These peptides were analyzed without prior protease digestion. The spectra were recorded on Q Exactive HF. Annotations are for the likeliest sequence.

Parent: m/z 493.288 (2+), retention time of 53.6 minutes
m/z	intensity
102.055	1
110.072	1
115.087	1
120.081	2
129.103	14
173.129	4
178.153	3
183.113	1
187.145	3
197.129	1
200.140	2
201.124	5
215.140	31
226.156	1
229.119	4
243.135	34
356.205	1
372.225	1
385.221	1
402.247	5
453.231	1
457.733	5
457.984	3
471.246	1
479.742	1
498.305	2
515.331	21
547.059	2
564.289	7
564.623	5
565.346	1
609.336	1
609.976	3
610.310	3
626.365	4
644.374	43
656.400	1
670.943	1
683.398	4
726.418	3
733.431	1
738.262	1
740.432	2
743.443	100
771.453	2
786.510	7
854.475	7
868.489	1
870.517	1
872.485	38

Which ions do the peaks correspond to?
y3 +RQV: 402.247
y4 +L: 515.331
y5 +E: 644.374
y6 +V: 743.443
y6++: 372.225
y7 +E: 872.485
b2 +LE: 243.135
b4 +VE: 471.246
b6 +LR: 740.432
b7 +Q: 868.489
y2-NH3: 229.119
y3-NH3: 385.221
y4-NH3: 498.305
y5-H2O: 626.365
y6-NH3: 726.418
y7-H2O: 854.475
b4-H2O: 453.231
a2: 215.140
Imm-E: 102.055

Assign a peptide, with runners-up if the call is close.
LEVELRQV (99%)

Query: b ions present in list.
b2, b4, b6 and b7.

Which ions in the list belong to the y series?
y3, y4, y5, y6 and y7.

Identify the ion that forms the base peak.
The ion at m/z 743.443 is y6, corresponding to the last 6 residues (VELRQV), charge 1+.

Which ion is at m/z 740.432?
The peak at m/z 740.432 belongs to b6, i.e. the first 6 residues (LEVELR), charge 1+.